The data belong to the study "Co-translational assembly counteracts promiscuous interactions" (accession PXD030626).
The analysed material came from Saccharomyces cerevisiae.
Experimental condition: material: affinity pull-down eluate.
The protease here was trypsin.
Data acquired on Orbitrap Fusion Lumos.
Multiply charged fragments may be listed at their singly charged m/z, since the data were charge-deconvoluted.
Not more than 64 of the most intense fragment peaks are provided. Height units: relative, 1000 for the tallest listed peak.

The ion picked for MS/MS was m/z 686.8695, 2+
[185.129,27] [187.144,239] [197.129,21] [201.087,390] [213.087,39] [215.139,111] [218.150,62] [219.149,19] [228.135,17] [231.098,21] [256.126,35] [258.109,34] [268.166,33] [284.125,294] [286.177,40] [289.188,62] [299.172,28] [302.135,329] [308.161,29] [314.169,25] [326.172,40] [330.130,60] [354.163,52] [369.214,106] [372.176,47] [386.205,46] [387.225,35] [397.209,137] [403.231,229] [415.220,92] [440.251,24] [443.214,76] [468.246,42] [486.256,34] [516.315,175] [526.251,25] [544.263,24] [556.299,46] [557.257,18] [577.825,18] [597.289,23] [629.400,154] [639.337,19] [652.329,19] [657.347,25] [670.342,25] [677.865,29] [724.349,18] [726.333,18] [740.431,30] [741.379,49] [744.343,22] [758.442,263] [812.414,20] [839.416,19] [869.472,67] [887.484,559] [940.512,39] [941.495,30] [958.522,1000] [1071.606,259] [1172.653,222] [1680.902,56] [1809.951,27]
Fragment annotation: 218.150 is y2 +AK, 289.188 is y3 +A, 403.231 is y4 +N, 516.315 is y5 +I, 629.400 is y6 +L, 758.442 is y7 +E, 887.484 is y8 +E, 958.522 is y9 +A, 1071.606 is y10 +L, 1172.653 is y11 +T, 201.087 is b2 +AE, 302.135 is b3 +T, 415.220 is b4 +L, 486.256 is b5 +A, 744.343 is b7 +EE, 386.205 is y4-NH3, 740.431 is y7-H2O, 869.472 is y8-H2O, 940.512 is y9-H2O, 941.495 is y9-NH3, 577.825 is y11-H2O++, 284.125 is b3-H2O, 397.209 is b4-H2O, 468.246 is b5-H2O, 597.289 is b6-H2O, 726.333 is b7-H2O, 839.416 is b8-H2O, 387.225 is a4, 677.865 is precursor-H2O++, 185.129 is internal LA, 187.144 is internal TL-CO, 197.129 is internal TL-H2O, 213.087 is internal ET-H2O, 215.139 is internal TL, 228.135 is internal IN, 231.098 is internal ET, 268.166 is internal TLA-H2O, 286.177 is internal TLA, 299.172 is internal INA, 330.130 is internal AEE, 372.176 is internal EEL, 443.214 is internal LAEE
Candidate peptides: {"AETLAEELINAAK": "99%"}
PTMs: none | Elemental formula: C59H101N15O22 | Theoretical neutral mass: 1371.7246 Da | Precursor mass error: -0.1 ppm | Share of listed intensity explained: 88% | Bond coverage: 10 of 12 | Source protein: Small ribosomal subunit protein uS7 (RPS5, P26783) | Cleavage: one end was not made by the enzyme